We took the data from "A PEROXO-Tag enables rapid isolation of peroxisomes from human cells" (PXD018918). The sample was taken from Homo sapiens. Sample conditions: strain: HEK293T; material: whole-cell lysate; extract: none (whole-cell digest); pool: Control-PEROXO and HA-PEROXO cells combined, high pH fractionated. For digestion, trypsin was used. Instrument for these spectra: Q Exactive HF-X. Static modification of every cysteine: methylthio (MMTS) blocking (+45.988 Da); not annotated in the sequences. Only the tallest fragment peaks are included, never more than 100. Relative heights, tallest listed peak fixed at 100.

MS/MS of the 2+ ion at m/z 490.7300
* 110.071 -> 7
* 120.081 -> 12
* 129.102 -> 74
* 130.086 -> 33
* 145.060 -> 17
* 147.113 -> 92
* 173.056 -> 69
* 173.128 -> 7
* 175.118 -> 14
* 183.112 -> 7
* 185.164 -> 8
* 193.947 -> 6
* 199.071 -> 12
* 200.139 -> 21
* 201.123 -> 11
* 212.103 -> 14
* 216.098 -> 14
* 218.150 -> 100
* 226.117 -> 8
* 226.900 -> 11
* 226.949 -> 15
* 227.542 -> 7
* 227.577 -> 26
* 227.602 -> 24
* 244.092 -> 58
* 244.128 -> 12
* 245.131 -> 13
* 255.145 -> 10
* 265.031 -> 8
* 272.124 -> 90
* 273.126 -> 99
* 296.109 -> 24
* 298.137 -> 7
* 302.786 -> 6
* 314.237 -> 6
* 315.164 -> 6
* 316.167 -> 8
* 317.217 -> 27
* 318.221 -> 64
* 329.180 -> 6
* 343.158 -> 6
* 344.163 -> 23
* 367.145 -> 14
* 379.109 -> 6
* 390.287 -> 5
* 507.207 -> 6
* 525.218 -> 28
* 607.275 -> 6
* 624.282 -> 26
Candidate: DGALVGTACK
Chance of being right: 99%
Other candidates: none
Molecular formula: C39H69N11O14S2; Calculated monoisotopic mass: 979.4467 Da; Precursor error: -1.3 ppm; Cleavages seen: 7 of 9; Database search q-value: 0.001; Neutral mass: 979.445 Da; Order taken from the database: D1-G2, G6-T7
Fragment assignments:
147.113,y1+
129.102,y1-H2O+
173.056,b2+
244.092,b3+
130.086,y1-NH3+
525.218,y5+
624.282,y6+
296.109,y2+
145.060,a2+
367.145,y3+
216.098,a3+
507.207,y5-H2O+
329.180,VGTA internal
379.109,GTAC internal